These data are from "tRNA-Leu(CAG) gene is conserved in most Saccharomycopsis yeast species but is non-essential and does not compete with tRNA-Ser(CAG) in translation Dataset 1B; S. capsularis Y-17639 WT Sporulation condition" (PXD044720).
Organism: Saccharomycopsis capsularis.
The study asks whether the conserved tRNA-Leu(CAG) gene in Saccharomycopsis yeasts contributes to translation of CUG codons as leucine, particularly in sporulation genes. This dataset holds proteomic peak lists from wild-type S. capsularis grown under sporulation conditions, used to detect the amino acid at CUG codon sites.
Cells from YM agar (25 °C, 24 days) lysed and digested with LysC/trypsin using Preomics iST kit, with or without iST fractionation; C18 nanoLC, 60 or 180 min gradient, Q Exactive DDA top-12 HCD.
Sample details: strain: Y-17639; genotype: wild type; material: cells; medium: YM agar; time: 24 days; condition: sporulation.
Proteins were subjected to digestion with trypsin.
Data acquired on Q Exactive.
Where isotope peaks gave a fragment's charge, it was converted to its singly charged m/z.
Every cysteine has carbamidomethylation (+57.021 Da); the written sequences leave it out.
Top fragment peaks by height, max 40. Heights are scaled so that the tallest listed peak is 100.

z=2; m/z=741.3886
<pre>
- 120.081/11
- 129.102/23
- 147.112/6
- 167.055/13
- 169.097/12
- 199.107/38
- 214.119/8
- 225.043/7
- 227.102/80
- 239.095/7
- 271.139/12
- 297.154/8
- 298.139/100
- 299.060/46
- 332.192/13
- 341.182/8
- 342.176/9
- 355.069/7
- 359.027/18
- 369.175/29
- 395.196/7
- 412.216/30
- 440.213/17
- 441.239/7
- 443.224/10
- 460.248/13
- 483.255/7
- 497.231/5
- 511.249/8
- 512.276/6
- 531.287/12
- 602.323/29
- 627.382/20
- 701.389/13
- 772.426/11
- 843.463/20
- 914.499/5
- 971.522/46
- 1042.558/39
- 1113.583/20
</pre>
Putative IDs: {"PEAAAAGAAAVAAQGQK": 0.99}
Modifications: none
Chemical formula: C62H104N20O22
Theoretical neutral mass: 1480.7634 Da
Error: -0.5 ppm
Share of listed intensity explained: 74%
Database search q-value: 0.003
Protein match: phosphoglycerate mutase (2,3-diphosphoglycerate-dependent) (DASC09_027150, A0AAV5QM16)
Position in protein: 232-248
Measured neutral mass: 1480.763 Da
Order not shown by the fragments: P1-E2, G15-Q16
Peak labels:
m/z 129.102: y1-H2O
m/z 147.112: y1
m/z 199.107: a2
m/z 214.119: int AAA
m/z 227.102: b2
m/z 271.139: int AAQ
m/z 298.139: b3
m/z 332.192: y3
m/z 341.182: a4
m/z 369.175: b4
m/z 412.216: a5
m/z 440.213: b5
m/z 443.224: y4-NH3
m/z 460.248: y4
m/z 483.255: a6
m/z 511.249: b6
m/z 531.287: y5
m/z 602.323: y6
m/z 701.389: y7
m/z 772.426: y8
m/z 843.463: y9
m/z 914.499: y10
m/z 971.522: y11
m/z 1042.558: y12